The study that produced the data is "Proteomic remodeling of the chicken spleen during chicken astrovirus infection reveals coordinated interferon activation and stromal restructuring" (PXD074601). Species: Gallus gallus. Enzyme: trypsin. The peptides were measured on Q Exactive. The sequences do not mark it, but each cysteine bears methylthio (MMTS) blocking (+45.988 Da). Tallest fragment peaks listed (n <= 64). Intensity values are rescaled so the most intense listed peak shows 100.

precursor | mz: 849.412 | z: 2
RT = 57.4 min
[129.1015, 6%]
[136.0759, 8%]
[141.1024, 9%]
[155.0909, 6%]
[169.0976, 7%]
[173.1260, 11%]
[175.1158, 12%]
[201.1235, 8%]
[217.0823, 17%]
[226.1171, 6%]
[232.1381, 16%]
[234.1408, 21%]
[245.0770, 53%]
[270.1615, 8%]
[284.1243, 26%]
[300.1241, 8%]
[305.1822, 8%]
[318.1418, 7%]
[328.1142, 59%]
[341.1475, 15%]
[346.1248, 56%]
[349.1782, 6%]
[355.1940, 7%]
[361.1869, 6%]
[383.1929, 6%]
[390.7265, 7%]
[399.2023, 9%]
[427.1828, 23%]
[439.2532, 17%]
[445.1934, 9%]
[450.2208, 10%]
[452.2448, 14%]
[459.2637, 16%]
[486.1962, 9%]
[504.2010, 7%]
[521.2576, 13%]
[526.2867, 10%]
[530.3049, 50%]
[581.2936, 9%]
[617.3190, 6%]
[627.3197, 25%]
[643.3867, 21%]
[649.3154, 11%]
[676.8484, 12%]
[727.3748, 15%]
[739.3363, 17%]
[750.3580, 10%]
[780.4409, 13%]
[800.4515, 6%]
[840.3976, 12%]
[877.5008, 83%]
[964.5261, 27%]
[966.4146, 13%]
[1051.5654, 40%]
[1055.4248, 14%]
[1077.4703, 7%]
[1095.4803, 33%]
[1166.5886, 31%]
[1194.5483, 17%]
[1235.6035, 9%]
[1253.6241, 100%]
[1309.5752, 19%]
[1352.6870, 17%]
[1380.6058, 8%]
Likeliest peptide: DETVSDSSPHIANIGR
Certainty: 0.99
Mods: none; Formula: C69H112N22O28; Calculated monoisotopic mass: 1696.8016 Da; Intensity explained: 66%; Backbone bonds with an ion: 13 of 15; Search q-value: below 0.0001; Protein: F-actin-capping protein subunit beta isoforms 1 and 2 (CAPZB, P14315); Protein positions: 200-215; Measured neutral mass: 1696.809 Da
Peak identities: 175.1158 = y1 | 232.1381 = y2 | 459.2637 = y4 | 530.3049 = y5 | 643.3867 = y6 | 780.4409 = y7 | 877.5008 = y8 | 439.2532 = y8++ | 964.5261 = y9 | 1051.5654 = y10 | 526.2867 = y10++ | 1166.5886 = y11 | 1253.6241 = y12 | 627.3197 = y12++ | 1352.6870 = y13 | 676.8484 = y13++ | 727.3748 = y14++ | 245.0770 = b2 | 346.1248 = b3 | 445.1934 = b4 | 1055.4248 = b10 | 1235.6035 = y12-H2O | 328.1142 = b3-H2O | 427.1828 = b4-H2O | 217.0823 = a2 | 840.3976 = p-H2O++ | 201.1235 = int. TV
Probably mixed in: YGPADVEDTTGAATDSK, 2+, precursor 849.38. Ions: 318.1418 = b3 | 450.2208 = y4 | 521.2576 = y5 | 649.3154 = y7 | 750.3580 = y8 | 1095.4803 = y11 | 1194.5483 = y12 | 1309.5752 = y13 | 1380.6058 = y14